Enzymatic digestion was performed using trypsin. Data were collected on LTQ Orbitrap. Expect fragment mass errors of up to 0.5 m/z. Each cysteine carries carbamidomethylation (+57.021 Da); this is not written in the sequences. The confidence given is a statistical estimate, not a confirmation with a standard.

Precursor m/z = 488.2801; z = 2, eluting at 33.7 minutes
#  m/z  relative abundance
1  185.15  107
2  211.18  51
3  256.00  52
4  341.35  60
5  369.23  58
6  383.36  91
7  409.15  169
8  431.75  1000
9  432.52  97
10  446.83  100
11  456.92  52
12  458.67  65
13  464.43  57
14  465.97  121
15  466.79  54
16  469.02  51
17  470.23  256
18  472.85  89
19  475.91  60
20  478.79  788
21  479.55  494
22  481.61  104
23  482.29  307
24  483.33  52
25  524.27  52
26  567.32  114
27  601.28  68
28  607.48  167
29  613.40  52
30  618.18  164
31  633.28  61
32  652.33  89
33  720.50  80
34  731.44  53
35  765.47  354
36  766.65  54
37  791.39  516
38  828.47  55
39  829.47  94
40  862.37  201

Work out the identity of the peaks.
b2 at 185.15, b3 at 256.00, a4 at 341.35, b4 at 369.23, y8 2+ at 431.75, b5-H2O at 464.43, precursor-H2O 2+ at 478.79, b5 at 482.29, b5 iso1 at 483.33, y5 at 607.48, b6 at 613.40, y6 at 720.50, y7 at 791.39, b8 at 829.47, y8 at 862.37

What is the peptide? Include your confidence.
LAALLMESK (98%)

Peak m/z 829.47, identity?
m/z 829.47, ion b8, the first 8 residues (LAALLMES), charge 1+.

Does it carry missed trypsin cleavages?
None present.

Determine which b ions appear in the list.
b2, b3, b4, b5, b6 and b8.